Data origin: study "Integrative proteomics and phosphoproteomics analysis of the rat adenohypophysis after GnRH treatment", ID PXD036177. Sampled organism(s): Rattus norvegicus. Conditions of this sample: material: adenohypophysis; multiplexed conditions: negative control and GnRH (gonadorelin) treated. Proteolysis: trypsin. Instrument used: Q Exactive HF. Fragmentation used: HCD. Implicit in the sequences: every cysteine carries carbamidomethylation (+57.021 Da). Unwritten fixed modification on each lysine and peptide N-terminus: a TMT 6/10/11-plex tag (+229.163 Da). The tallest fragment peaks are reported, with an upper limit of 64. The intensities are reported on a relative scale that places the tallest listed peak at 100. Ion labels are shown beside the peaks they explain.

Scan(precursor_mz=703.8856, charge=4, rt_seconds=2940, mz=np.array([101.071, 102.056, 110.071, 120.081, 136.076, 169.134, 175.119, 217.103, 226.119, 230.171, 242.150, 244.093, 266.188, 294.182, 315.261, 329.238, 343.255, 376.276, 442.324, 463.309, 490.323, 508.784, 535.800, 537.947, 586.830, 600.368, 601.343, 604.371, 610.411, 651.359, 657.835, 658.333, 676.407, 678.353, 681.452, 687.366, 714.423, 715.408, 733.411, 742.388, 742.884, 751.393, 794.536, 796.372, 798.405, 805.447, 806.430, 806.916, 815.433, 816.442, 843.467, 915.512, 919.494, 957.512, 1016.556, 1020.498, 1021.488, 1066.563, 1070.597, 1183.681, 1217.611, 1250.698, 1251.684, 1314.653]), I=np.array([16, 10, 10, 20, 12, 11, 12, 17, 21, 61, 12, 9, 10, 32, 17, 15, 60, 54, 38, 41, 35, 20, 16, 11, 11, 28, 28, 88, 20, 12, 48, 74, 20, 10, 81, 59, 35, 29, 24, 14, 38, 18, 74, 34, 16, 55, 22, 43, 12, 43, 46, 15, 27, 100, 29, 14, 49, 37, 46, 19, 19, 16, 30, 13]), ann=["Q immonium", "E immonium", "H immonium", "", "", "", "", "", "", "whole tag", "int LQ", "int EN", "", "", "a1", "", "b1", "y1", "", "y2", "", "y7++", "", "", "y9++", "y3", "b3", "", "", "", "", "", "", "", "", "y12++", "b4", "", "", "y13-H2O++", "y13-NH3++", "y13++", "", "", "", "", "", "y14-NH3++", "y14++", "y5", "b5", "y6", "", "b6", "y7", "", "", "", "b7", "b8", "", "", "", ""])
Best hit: IEELENLLQQGGSGVTVTDHSK, probability 99%
PTMs: only the fixed ones
Elemental formula: C115[13C]8H204N30[15N]2O42
Calculated mass: 2811.5020 Da
Mass error: +4.0 ppm
Explained intensity: 46%
Cleavages seen: 16 of 21
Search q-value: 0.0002
Measured neutral mass: 2811.513 Da